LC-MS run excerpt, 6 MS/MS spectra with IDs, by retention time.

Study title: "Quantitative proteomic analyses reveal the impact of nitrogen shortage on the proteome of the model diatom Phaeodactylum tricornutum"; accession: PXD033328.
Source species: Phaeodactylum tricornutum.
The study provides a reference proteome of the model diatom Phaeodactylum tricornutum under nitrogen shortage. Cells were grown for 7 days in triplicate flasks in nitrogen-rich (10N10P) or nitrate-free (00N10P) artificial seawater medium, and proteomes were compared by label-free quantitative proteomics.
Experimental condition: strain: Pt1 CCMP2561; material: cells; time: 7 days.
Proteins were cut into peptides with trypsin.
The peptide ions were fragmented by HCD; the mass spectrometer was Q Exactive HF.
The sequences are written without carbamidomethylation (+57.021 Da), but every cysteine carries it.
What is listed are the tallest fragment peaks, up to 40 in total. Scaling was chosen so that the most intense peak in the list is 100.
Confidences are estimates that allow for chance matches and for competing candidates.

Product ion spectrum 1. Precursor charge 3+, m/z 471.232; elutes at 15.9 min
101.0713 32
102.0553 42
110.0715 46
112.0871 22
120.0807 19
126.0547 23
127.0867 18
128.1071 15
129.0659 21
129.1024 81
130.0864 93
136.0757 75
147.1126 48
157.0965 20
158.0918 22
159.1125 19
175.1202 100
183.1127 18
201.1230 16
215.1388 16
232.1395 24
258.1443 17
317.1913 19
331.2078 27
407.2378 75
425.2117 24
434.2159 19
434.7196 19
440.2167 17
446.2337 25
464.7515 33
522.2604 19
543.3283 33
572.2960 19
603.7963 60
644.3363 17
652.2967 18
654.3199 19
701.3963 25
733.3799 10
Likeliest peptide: TTYDDNRPTLGR picked at isotope +3
Confidence: almost certain
Matched intensity: 38%
Bond coverage: 8 of 11
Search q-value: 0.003
Species: Phaeodactylum tricornutum
Precursor neutral mass: 1410.674 Da (M+3 peak)
Peak identities: {"y1": 175.1202, "y2": 232.1395, "y5": 543.3283, "y7^2+": 407.2378, "y8^2+": 464.7515, "y9^2+": 522.2604, "y10^2+": 603.7963, "y11^2+": 654.3199, "y1-17": 158.0918, "imm R-17": 112.0871, "imm Y": 136.0757}

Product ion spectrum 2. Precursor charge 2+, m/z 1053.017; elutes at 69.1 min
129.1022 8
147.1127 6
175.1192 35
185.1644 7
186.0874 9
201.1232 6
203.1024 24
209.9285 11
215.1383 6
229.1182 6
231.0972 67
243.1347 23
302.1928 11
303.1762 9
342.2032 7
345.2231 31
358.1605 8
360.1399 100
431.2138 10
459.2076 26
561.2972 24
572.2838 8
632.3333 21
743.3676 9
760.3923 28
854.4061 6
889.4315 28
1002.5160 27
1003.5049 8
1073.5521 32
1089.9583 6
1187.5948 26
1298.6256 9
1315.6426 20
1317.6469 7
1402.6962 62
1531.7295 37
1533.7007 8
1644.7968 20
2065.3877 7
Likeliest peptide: TEEVLESQNALEQASEGLR picked at isotope +2
Confidence: almost certain
Matched intensity: 88%
Bond coverage: 15 of 18
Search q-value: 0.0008
Species: Phaeodactylum tricornutum
Precursor neutral mass: 2104.019 Da (M+2 peak)
Peak identities: {"y1": 175.1192, "y3": 345.2231, "y5": 561.2972, "y6": 632.3333, "y7": 760.3923, "y8": 889.4315, "y9": 1002.5160, "y10": 1073.5521, "y11": 1187.5948, "y12": 1315.6426, "y13": 1402.6962, "y14": 1531.7295, "y15": 1644.7968, "b2": 231.0972, "b3": 360.1399, "b4": 459.2076, "b5": 572.2838, "y7-17": 743.3676, "y12-17": 1298.6256, "a2": 203.1024, "a4": 431.2138, "internal NA": 186.0874, "internal EV-28": 201.1232, "internal LE-28": 215.1383, "internal EV": 229.1182, "internal LE": 243.1347, "internal EVL": 342.2032, "internal EEV": 358.1605}

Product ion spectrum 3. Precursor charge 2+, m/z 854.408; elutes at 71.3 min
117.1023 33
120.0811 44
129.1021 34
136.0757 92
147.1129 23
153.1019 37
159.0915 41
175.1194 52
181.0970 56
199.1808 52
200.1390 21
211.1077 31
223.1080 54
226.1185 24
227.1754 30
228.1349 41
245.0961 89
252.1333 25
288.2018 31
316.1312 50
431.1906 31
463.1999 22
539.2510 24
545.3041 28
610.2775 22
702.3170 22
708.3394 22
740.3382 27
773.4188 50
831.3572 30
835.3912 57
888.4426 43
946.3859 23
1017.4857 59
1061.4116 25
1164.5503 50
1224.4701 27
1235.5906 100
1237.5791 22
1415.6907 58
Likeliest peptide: VQPM[Oxidation]AFEDVEQELR picked at isotope +1
Confidence: almost certain
Matched intensity: 42%
Bond coverage: 9 of 13
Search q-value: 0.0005
Species: Phaeodactylum tricornutum
Precursor neutral mass: 1706.801 Da (M+1 peak)
Peak identities: {"y1": 175.1194, "y2": 288.2018, "y4": 545.3041, "y6": 773.4188, "y7": 888.4426, "y8": 1017.4857, "y9": 1164.5503, "y10": 1235.5906, "y12^2+": 740.3382, "b2": 228.1349, "y12-64^2+": 708.3394, "b2-17": 211.1077, "a2": 200.1390, "internal PM[Oxidation]A": 316.1312, "internal PM[Oxidation]AF": 463.1999, "imm F": 120.0811}

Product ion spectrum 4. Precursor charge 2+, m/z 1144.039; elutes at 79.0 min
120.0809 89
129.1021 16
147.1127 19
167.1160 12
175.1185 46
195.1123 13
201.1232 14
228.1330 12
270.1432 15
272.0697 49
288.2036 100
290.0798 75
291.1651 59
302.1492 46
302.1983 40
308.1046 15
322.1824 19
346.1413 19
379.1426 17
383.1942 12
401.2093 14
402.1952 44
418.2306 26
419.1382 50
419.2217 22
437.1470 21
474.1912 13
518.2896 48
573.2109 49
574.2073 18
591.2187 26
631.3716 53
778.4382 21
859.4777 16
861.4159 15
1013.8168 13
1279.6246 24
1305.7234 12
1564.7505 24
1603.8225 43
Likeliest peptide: ECFATIGEVSNNDAFLVQSGK picked at isotope +1
Confidence: almost certain
Matched intensity: 56%
Bond coverage: 10 of 20
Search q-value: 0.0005
Species: Phaeodactylum tricornutum
Precursor neutral mass: 2286.063 Da (M+1 peak)
Peak identities: {"y1": 147.1127, "y3": 291.1651, "y4": 419.2217, "y5": 518.2896, "y6": 631.3716, "y7": 778.4382, "y12": 1279.6246, "y15": 1564.7505, "b2": 290.0798, "b3": 437.1470, "y1-18": 129.1021, "y4-18": 401.2093, "y4-17": 402.1952, "b2-18": 272.0697, "b3-18": 419.1382, "b5-18": 591.2187, "internal VQ": 228.1330, "internal CF": 308.1046, "internal CFA": 379.1426, "imm F": 120.0809}

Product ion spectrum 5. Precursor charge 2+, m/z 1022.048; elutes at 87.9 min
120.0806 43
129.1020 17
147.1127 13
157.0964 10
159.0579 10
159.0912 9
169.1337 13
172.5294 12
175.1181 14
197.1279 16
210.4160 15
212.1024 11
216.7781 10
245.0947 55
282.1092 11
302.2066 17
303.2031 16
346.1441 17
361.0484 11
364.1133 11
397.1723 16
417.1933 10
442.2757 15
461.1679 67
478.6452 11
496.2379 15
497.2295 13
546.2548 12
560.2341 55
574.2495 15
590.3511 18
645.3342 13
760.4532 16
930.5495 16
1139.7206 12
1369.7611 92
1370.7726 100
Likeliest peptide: VPM[Oxidation]TDIPNVEGLGLSTVGVK picked at isotope +1
Confidence: highly likely
Matched intensity: 60%
Bond coverage: 8 of 19
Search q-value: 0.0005
Species: Phaeodactylum tricornutum
Precursor neutral mass: 2042.081 Da (M+1 peak)
Peak identities: {"y1": 147.1127, "y3": 303.2031, "y6": 590.3511, "y8": 760.4532, "y10": 930.5495, "y14": 1369.7611, "b2": 197.1279, "b5": 560.2341, "y1-18": 129.1020, "b5-64": 496.2379, "a2": 169.1337, "internal PM[Oxidation]T": 346.1441, "internal M[Oxidation]TD": 364.1133, "internal PM[Oxidation]TD": 461.1679, "internal PM[Oxidation]TDI": 574.2495, "y14 M+1": 1370.7726}

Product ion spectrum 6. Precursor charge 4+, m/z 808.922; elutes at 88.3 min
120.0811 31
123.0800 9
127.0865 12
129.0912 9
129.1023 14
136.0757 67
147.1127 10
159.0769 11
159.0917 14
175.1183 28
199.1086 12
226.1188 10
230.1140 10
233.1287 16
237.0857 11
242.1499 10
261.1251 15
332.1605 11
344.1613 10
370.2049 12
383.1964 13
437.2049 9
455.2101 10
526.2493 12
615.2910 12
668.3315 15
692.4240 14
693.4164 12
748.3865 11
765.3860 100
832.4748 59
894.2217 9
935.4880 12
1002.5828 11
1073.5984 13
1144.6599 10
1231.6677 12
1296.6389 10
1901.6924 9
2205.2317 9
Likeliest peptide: LQQIENLQKPASDLEDLPYTGLPSGVSYR picked at isotope +1
Confidence: highly likely
Matched intensity: 40%
Bond coverage: 7 of 28
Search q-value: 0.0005
Species: Phaeodactylum tricornutum
Precursor neutral mass: 3231.659 Da (M+1 peak)
Peak identities: {"y1": 175.1183, "y6": 668.3315, "y7": 765.3860, "y7^2+": 383.1964, "y9": 935.4880, "y12": 1296.6389, "b2": 242.1499, "b3": 370.2049, "internal EDLP": 455.2101, "imm Y": 136.0757}